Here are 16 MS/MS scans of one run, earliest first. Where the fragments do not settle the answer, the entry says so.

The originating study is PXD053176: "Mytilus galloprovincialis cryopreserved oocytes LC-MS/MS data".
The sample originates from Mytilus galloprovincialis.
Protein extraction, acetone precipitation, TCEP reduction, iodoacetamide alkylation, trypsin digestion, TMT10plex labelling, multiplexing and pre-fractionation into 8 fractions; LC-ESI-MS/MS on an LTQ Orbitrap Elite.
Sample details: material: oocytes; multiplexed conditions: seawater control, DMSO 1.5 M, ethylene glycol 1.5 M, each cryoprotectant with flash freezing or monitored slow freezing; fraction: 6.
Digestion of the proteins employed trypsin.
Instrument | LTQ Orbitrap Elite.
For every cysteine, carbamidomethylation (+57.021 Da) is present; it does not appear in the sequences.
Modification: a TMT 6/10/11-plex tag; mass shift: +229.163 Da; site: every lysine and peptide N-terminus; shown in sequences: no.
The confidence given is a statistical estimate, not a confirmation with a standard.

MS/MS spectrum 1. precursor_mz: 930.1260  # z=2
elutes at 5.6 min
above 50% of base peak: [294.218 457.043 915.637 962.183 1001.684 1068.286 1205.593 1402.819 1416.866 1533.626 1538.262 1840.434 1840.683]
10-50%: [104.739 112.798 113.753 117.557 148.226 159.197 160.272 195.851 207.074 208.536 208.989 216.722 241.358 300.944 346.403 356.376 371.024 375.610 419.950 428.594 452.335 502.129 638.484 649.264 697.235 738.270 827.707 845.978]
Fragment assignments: nothing assigned
Rank 1: none found

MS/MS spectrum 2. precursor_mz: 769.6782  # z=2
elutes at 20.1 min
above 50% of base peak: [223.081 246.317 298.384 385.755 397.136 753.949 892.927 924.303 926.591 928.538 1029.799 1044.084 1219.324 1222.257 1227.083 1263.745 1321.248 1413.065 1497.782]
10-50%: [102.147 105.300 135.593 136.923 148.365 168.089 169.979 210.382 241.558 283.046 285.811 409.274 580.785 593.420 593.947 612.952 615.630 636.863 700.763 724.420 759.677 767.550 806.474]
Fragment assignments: nothing assigned
Rank 1: not identified

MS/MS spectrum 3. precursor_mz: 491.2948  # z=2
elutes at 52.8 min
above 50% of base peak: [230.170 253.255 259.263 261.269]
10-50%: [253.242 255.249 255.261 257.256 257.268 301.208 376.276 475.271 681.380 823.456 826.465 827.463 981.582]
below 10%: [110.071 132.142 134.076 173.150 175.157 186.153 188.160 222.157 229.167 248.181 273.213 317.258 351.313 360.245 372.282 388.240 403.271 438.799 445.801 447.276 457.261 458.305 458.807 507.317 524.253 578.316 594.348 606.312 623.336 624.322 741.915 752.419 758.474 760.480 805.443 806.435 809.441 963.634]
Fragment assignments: nothing assigned
Rank 1: unknown

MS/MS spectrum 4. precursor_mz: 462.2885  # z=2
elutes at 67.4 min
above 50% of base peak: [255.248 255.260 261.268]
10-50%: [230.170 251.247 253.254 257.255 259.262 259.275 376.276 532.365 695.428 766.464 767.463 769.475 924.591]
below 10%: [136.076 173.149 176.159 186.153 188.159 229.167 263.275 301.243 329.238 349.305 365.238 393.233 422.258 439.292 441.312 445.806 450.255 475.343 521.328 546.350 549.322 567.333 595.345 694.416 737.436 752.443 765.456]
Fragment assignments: nothing assigned
Rank 1: no reliable match

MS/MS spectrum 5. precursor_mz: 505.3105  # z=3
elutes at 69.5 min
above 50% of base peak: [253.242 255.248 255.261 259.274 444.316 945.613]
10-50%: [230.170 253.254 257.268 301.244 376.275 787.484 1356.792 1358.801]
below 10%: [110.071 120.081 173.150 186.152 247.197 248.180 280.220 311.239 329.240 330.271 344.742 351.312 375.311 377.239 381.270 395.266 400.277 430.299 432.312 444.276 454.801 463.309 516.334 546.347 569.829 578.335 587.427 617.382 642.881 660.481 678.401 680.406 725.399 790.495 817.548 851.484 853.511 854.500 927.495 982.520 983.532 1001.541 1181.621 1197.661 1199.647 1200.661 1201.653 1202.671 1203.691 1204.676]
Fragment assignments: y1+ +K at 376.275; y3+ +SD at 578.335; y4+ +F at 725.399; y6+ +TT at 927.495; b1+ +K at 587.427; b2++ +T at 344.742; b3++ +T at 395.266; b6++ +FSD at 569.829; a2+ at 660.481; imm(F) at 120.081; cleaved tag at 230.170
Rank 1: KTTFSDK
Confidence in the match: leaning

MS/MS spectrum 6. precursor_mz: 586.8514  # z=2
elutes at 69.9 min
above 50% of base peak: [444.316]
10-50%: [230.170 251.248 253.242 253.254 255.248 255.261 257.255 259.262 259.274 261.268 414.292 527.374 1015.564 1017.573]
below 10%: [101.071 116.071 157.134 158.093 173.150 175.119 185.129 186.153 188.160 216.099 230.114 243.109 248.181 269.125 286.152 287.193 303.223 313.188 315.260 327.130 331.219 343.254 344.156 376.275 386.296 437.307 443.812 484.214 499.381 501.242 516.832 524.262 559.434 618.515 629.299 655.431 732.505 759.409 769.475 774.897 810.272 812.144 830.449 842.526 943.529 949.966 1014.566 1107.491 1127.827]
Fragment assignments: y1+ +R at 175.119; y6+ at 759.409; y7+ +A at 830.449; b1+ +L at 343.254; b2+ +A at 414.292; b3+ +I at 527.374; b4+ +Q at 655.431; b5+ +N at 769.475; y1-NH3+ at 158.093; y2-NH3+ at 286.152; y4-NH3+ at 501.242; y5-NH3+ at 629.299; a1+ at 315.260; a2+ at 386.296; a3+ at 499.381; imm(Q) at 101.071; cleaved tag at 230.170
Rank 1: LAIQNTQR
Confidence in the match: fairly confident

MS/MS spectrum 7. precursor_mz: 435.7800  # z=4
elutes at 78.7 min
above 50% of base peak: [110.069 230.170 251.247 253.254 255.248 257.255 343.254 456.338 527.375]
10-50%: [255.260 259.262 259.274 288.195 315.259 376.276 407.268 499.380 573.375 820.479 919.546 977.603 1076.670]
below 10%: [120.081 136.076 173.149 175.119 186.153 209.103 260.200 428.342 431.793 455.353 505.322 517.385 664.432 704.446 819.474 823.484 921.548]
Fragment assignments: y1+ +K at 376.276; y2+ +E at 505.322; y3++ +K at 431.793; y3+++ at 288.195; y4+ +D at 977.603; y5+ +V at 1076.670; b1+ +L at 343.254; b2+ +I at 456.338; b3+ +A at 527.375; b4+ +H at 664.432; a1+ at 315.259; a2+ at 428.342; a3+ at 499.380; int AH at 209.103; imm(H) at 110.069; cleaved tag at 230.170
Rank 1: LIAHVDKEK
Confidence in the match: confident

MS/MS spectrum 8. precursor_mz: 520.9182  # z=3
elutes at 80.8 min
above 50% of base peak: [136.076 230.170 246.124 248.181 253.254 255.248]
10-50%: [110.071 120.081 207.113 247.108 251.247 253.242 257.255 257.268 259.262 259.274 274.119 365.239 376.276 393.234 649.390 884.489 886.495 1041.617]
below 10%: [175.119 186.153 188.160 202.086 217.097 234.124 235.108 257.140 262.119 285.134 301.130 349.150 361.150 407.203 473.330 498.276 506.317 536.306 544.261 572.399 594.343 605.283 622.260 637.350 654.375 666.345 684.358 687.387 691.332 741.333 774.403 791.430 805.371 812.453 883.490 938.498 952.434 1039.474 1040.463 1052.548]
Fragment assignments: nothing assigned
Rank 1: unidentified

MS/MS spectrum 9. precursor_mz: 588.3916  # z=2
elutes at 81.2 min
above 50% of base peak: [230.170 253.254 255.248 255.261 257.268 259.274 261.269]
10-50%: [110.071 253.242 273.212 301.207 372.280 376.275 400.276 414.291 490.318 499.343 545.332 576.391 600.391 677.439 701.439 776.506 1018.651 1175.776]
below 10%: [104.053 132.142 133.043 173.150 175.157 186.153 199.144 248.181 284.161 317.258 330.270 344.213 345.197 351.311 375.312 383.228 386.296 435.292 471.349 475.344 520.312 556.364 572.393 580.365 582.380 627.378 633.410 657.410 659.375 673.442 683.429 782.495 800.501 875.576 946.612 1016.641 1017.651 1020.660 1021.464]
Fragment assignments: y1+ +K at 376.275; y2+ +V at 475.344; y3+ +T at 576.391; y4+ +T at 677.439; y5+ +V at 776.506; y6+ +V at 875.576; b1+ +A at 301.207; b2+ +V at 400.276; b3+ +V at 499.343; b4+ +T at 600.391; b5+ +T at 701.439; b6+ +V at 800.501; b4-H2O+ at 582.380; b5-H2O+ at 683.429; b6-H2O+ at 782.495; a1+ at 273.212; a2+ at 372.280; a3+ at 471.349; a4+ at 572.393; a5+ at 673.442; precursor+ at 1175.776; cleaved tag at 230.170
Rank 1: AVVTTVK
Confidence in the match: fairly confident

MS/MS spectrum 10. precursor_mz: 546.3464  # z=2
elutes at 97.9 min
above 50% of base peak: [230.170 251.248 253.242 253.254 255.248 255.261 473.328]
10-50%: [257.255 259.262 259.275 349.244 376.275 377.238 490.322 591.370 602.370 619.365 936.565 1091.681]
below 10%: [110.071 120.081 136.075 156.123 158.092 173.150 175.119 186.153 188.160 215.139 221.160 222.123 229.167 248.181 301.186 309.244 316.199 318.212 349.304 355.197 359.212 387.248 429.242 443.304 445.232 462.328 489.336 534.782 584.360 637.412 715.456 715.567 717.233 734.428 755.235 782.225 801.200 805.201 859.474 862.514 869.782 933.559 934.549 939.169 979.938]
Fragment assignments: nothing assigned
Rank 1: no peptide assigned

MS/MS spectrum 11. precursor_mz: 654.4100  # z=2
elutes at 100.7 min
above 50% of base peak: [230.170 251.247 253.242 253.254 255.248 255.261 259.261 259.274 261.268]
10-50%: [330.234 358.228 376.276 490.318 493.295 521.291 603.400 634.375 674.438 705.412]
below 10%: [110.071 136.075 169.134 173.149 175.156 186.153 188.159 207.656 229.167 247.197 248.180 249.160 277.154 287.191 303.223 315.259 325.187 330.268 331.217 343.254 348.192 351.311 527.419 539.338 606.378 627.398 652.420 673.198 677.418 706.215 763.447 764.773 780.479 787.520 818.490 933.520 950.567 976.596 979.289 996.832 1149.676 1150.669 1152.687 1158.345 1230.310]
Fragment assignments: y1+ +K at 376.276; y2+ +N at 490.318; y3+ +I at 603.400; y4+ +A at 674.438; y5+ +L at 787.520; b1+ +Q at 358.228; b2+ +Y at 521.291; b3+ +L at 634.375; b4+ +A at 705.412; b5+ +I at 818.490; a1+ at 330.234; a2+ at 493.295; a3+ at 606.378; a4+ at 677.418; imm(Y) at 136.075; cleaved tag at 230.170
Rank 1: QYLAINK
Confidence in the match: fairly confident

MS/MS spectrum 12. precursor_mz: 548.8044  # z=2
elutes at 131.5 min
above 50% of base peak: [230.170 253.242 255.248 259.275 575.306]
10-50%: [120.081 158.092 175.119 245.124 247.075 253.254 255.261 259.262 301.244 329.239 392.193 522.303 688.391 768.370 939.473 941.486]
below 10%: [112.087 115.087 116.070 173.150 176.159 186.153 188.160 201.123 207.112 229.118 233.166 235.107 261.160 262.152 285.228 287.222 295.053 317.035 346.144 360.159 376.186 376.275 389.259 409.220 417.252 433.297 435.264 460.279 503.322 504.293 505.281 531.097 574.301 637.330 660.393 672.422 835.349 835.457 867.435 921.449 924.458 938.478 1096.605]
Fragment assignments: y1+ +R at 175.119; y2+ +S at 262.152; y3+ +F at 409.220; y4+ +I at 522.303; y5+ +D at 637.330; y6+ +M at 768.370; b1+ +V at 329.239; b2+ +M at 460.279; b3+ +D at 575.306; b4+ +I at 688.391; b5+ +F at 835.457; y1-NH3+ at 158.092; y2-NH3+ at 245.124; y3-NH3+ at 392.193; y4-H2O+ at 504.293; y4-NH3+ at 505.281; a1+ at 301.244; a4+ at 660.393; precursor+ at 1096.605; int MDI at 360.159; int DIF at 376.186; imm(R-NH3) at 112.087; imm(F) at 120.081; cleaved tag at 230.170
Rank 1: VMDIFSR
Confidence in the match: fairly confident

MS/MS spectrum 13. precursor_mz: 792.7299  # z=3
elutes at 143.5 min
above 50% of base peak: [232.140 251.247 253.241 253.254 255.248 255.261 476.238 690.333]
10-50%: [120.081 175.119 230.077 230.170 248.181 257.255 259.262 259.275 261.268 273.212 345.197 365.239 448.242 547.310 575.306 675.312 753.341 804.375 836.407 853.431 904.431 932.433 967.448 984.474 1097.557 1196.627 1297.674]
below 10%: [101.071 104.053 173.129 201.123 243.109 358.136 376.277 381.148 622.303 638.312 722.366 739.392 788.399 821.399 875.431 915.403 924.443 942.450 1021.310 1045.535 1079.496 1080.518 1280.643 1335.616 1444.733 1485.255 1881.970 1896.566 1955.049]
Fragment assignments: nothing assigned
Rank 1: not identified

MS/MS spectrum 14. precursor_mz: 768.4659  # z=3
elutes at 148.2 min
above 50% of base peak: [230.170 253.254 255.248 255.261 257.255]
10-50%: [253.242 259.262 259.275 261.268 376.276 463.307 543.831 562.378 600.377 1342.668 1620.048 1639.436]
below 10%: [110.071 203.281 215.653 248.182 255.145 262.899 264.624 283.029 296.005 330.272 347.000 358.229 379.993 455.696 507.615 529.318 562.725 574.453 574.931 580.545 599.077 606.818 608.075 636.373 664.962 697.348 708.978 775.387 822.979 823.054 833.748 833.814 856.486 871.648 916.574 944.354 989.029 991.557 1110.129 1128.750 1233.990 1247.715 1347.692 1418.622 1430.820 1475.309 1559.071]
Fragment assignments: y1+ +K at 376.276; y2+ +S at 463.307; y3+ +V at 562.378; y7+ at 991.557; b1+ +Q at 358.229; b5++ at 543.831; b6++ +L at 600.377; cleaved tag at 230.170
Rank 1: QKIEELLNDSLVSK
Confidence in the match: fairly confident

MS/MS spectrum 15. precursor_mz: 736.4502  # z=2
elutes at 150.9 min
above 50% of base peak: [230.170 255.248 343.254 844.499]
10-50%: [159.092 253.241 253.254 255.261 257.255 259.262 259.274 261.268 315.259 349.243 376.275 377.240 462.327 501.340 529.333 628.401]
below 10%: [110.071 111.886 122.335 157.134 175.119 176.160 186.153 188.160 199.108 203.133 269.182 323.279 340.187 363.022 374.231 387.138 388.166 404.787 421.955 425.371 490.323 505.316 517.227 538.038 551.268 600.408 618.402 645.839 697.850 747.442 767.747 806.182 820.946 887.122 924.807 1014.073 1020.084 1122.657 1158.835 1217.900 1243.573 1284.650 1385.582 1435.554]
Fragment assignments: y1+ +K at 376.275; y2+ +E at 505.316; y3+ +L at 618.402; y4+ +E at 747.442; y5+ +P at 844.499; b1+ +L at 343.254; b2+ +W at 529.333; b3+ +V at 628.401; a1+ at 315.259; a2+ at 501.340; a3+ at 600.408; int PEL at 340.187; imm(W) at 159.092; cleaved tag at 230.170
Rank 1: LWVPELEK
Confidence in the match: fairly confident

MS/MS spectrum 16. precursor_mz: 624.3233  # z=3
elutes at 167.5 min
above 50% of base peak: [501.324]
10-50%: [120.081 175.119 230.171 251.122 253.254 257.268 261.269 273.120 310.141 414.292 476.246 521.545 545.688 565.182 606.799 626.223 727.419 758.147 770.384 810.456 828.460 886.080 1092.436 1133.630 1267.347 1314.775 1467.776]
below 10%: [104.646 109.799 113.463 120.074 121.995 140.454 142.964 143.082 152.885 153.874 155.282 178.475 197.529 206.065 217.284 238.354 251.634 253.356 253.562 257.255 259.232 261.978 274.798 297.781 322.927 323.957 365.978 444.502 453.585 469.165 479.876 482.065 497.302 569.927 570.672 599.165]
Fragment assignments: y1+ +R at 175.119; y4+ +SVD at 476.246; y6+ +FF at 770.384; b2+ +AL at 414.292; b3+ +S at 501.324; b5+ +PE at 727.419; b6+ +T at 828.460; y2-NH3+ at 273.120; b6-H2O+ at 810.456; imm(F) at 120.081; cleaved tag at 230.171
Rank 1: ALSPETAAMFFSVDR
Confidence in the match: fairly confident